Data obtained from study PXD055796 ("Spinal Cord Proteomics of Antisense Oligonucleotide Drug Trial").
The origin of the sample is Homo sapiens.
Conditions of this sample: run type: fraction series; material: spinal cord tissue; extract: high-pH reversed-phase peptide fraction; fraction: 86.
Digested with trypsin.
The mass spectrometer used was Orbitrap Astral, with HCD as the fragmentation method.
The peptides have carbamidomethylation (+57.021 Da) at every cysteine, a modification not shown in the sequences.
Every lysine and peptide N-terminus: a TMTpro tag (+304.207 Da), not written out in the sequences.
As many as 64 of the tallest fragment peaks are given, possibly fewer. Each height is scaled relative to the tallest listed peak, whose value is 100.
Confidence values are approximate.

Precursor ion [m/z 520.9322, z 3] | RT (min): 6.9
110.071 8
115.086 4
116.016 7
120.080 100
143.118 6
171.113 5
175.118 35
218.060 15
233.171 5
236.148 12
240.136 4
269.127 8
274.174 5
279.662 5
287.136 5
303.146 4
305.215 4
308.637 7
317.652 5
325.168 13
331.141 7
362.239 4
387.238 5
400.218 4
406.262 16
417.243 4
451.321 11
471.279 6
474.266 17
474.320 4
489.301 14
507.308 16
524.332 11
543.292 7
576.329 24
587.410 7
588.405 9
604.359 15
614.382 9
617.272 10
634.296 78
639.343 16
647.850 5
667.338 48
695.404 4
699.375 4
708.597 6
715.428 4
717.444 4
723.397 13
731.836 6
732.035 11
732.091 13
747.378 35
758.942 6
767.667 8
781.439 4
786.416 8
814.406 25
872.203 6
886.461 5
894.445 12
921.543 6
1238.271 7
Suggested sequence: TTCFICGLER [high]
Modifications: only the fixed ones | Molecular formula: C60[13C]7H110N16[15N]2O20S2 | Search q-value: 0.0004 | Measured neutral mass: 1559.775 Da
Fragment annotation: imm F (120.08) | y5 (634.30) | b3 (667.34) | y6 (747.38) | y1 (175.12) | b4 (814.41) | y4 (474.27) | b2 (507.31) | b1 (406.26) | a3 (639.34) | internal-CG (218.06) | b2-H2O (489.30) | y7 (894.45) | y5-NH3 (617.27) | a4 (786.42) | internal-ICG (331.14) | internal-GL-CO (143.12) | y5²⁺ (317.65) | internal-GL (171.11) | y2-NH3 (287.14) | cleaved tag (305.22) | y3-NH3 (400.22) | y3 (417.24)